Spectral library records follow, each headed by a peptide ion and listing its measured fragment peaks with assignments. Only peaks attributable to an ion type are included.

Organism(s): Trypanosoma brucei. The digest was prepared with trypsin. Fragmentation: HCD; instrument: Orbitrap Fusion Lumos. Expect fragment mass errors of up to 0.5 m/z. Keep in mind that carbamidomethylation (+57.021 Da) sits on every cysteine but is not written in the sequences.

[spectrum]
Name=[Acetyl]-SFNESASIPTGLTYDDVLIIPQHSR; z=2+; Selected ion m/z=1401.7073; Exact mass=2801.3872
m/z  Rel. Int.  assignment
244.11  11.85  y2-18
259.10  7.13  b2-18
262.15  14.66  y2
391.18  29.17  b3
502.08  7.16  b4-18
520.23  46.97  b4
521.27  13.54  b4 13C
589.25  16.06  b5-18
607.33  24.22  b5
608.35  7.84  b5 13C
624.41  100.00  y5
625.37  25.22  y5 13C
660.33  21.77  b6-18
737.43  31.40  y6
738.36  8.02  y6 13C
747.37  19.30  b7-18
850.60  13.10  y7
860.46  7.85  b8-18
963.62  17.21  y8
964.49  9.70  y8 13C
1062.66  15.87  y9
1063.65  6.90  y9 13C
1177.76  14.94  y10
1178.73  7.47  y10 13C
1556.90  11.72  y13
1557.90  8.37  y13 13C
1727.11  6.84  y15
1925.11  60.21  y17
1926.11  64.21  y17 13C
Reliability: 0.99

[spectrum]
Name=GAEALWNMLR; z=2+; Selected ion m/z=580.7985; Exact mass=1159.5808
m/z  Rel. Int.  assignment
129.17  33.20  b2
159.16  12.27  immonium W
175.14  16.70  y1
258.15  30.03  b3
288.22  7.98  y2
301.19  8.98  a4
329.17  22.72  b4
414.26  9.30  a5
419.30  9.49  y3
442.23  5.89  b5
516.32  6.41  y4-17
533.37  40.36  y4
534.31  10.80  y4 13C
702.41  5.58  y5-17
719.42  100.00  y5
720.40  40.36  y5 13C
832.52  49.56  y6
833.49  22.91  y6 13C
903.58  39.67  y7
904.53  18.99  y7 13C
1032.65  10.30  y8
1033.60  5.73  y8 13C
Reliability: 0.99